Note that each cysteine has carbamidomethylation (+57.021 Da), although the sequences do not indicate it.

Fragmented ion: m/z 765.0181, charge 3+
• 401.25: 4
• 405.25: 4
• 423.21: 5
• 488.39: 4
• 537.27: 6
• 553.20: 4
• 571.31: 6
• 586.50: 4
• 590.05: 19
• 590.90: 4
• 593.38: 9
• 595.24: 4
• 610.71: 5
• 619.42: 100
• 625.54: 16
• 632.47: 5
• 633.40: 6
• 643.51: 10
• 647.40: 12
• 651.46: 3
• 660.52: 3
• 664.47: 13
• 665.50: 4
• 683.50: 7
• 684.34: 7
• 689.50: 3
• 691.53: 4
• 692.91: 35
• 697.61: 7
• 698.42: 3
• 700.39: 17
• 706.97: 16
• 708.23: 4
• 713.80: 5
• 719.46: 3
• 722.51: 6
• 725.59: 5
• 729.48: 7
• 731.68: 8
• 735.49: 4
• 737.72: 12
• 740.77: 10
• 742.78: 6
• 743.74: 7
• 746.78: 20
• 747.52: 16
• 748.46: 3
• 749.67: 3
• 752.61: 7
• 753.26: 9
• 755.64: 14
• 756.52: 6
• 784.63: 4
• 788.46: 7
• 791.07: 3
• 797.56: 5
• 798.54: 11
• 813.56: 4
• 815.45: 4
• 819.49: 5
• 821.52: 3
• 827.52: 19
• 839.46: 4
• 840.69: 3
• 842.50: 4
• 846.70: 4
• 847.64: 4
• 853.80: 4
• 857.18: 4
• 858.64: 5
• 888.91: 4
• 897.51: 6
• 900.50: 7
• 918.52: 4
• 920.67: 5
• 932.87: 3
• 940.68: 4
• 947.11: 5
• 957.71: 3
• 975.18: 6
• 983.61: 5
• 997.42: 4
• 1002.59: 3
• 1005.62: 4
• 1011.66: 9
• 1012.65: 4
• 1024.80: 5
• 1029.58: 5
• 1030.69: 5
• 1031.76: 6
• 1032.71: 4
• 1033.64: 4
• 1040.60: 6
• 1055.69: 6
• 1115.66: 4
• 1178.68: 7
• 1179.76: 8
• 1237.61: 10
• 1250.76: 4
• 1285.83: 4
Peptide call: FSESHACPICGFSIGELEPR
Posterior probability: 99%
Chemical formula: C99H149N27O32S2 | Calculated mass: 2292.0303 Da | Precursor error: +0.9 ppm | Share of listed intensity explained: 10% | Bonds covered: 7 of 19 | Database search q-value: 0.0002 | Taxon: Staphylococcus aureus | Neutral mass: 2292.032 Da
Assigned peaks: y3+ (401.25); y5+ (643.51); y6+ (700.39); y13++ (737.72); b13++ (740.77); y7+ (813.56); y8+ (900.50); b18++ (1011.66)

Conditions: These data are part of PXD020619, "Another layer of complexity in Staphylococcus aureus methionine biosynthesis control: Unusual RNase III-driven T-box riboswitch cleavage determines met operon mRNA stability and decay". Source organism: Staphylococcus aureus subsp. aureus str. Newman. Peptides were produced with trypsin as the protease. Fragmentation used: CID. MS2 resolution: low (0.5 m/z tolerance).